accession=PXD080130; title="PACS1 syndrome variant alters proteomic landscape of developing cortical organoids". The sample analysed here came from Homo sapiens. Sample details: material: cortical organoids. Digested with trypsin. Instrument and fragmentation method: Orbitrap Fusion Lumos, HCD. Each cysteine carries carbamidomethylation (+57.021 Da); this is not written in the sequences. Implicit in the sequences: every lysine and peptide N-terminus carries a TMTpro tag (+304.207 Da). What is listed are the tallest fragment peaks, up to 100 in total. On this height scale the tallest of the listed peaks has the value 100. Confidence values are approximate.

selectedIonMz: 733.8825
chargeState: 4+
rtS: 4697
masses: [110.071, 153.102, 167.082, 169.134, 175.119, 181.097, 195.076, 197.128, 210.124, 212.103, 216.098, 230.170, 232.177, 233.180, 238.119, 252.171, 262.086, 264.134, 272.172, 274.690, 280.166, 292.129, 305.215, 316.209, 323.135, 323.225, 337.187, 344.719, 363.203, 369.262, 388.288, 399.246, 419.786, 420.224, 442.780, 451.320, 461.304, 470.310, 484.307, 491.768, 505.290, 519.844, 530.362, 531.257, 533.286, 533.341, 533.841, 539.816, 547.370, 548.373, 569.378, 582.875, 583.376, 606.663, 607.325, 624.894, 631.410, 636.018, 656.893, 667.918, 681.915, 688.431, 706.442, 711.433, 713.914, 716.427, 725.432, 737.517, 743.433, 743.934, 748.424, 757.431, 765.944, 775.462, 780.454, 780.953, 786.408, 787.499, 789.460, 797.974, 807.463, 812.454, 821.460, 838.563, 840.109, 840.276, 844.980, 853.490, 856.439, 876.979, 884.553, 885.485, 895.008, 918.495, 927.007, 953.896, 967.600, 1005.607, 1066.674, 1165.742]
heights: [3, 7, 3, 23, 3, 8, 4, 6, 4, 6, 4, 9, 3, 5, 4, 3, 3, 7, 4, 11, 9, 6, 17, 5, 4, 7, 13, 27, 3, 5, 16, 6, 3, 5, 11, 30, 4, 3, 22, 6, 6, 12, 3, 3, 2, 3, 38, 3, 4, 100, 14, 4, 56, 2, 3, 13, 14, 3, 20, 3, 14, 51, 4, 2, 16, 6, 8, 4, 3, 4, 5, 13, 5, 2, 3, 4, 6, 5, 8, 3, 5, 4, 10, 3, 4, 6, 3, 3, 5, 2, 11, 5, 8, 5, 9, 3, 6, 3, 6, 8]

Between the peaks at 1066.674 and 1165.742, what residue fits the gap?
The observed gap, 99.068, agrees with the residue mass of valine (V), 99.068.

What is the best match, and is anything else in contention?
KTEVVM[Oxidation]NSQQT[Phospho]PVGT[Phospho]PK
Estimated confidence: confident
Other candidates: none

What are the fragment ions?
  169.134 internal PV-28
  197.128 internal PV
  216.098 internal SQ
  262.086 internal M[Oxidation]N
  274.690 y2^2
  305.215 tag ion
  316.209 y3-98^2
  344.719 y4-98^2
  369.262 b1^2
  419.786 b2^2
  442.780 y6-98^2
  451.320 y1
  484.307 b3^2
  491.768 y6^2
  530.362 y2-18
  533.286 y7-98^2
  533.841 b4^2
  548.373 y2
  583.376 b5^2
  631.410 y3-98
  656.893 b6^2
  688.431 y4-98
  713.914 b7^2
  737.517 b1
  748.424 b8-18^2
  757.431 b8^2
  786.408 y4
  787.499 y5-98
  812.454 b9-18^2
  821.460 b9^2
  838.563 b2
  876.979 b10-17^2
  884.553 y6-98
  927.007 b11-98^2
  967.600 b3
  1066.674 b4
  1165.742 b5

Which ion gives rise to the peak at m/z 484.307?
For m/z 484.307, the assignment is b3^2: the first 3 residues (KTE), charge 2+.

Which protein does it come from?
Paralemmin-1 (PALM, O75781), residues 131 to 147.